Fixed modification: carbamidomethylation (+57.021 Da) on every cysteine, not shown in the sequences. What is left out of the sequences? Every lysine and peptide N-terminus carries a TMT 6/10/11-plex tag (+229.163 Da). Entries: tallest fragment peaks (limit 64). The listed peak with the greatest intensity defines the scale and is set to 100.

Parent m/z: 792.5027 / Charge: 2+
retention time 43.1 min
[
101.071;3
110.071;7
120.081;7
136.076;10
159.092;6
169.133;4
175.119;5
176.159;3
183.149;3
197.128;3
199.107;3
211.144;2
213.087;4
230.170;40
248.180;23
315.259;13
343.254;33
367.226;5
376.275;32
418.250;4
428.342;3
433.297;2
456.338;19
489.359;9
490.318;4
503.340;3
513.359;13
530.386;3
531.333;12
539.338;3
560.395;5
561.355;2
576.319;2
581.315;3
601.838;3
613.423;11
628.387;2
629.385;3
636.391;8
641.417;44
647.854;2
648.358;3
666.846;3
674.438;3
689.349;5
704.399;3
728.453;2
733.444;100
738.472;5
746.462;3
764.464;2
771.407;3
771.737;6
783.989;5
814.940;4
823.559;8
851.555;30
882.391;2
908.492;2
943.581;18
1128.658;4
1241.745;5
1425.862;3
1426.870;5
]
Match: IIGQPIPPYK (confidence 99%)
Modifications: only the fixed ones | Error: +3.5 ppm | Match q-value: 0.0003 | Protein: 2-isopropylmalate synthase (leuA, A0A6P1ZK87) | Location: 276-285 | Organism: Oceanidesulfovibrio marinus | Neutral mass: 1582.991 Da | Residues the ladder does not order: none
Peak labels: immonium Q = 101.071; immonium Y = 136.076; int PI-CO = 183.149; int PI = 211.144; cleaved tag = 230.170; a1 = 315.259; b1 = 343.254; y1 = 376.275; a2 = 428.342; b2 = 456.338; b3 = 513.359; y2 = 539.338; a4 = 613.423; y3 = 636.391; b4 = 641.417; y4 = 733.444; b5 = 738.472; precursor-NH3++ = 783.989; a6 = 823.559; b6 = 851.555; y6 = 943.581; y8 = 1128.658; y9 = 1241.745

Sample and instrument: The biological material was derived from Oceanidesulfovibrio marinus. Proteins were digested with trypsin. Fragment spectra were generated by HCD and measured on Q Exactive Plus.